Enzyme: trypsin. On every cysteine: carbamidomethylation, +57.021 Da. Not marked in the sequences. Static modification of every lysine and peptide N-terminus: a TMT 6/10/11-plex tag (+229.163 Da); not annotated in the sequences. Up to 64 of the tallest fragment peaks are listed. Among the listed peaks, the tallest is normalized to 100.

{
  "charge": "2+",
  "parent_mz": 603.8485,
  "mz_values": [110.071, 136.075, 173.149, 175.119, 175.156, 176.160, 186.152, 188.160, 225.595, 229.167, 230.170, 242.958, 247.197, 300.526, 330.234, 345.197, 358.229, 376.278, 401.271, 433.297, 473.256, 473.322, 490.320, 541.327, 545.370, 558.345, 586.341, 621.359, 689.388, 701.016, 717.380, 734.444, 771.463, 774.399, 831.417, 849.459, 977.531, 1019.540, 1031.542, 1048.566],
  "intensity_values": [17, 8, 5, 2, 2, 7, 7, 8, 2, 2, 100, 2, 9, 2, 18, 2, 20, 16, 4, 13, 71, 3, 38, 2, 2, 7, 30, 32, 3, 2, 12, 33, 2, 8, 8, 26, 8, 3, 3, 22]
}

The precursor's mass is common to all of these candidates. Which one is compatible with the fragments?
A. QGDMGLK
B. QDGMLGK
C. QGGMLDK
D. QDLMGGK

Answer: D
b and y ions matched to peaks: 4 for A, 8 for B, 4 for C and 11 for D.

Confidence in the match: 99%
Marked peaks: 376.278 -> y1+; 433.297 -> y2+; 490.320 -> y3+; 621.359 -> y4+; 734.444 -> y5+; 358.229 -> b1+; 473.256 -> b2+; 586.341 -> b3+; 717.380 -> b4+; 774.399 -> b5+; 831.417 -> b6+; 330.234 -> a1+; 558.345 -> a3+; 689.388 -> a4+; 230.170 -> tag ion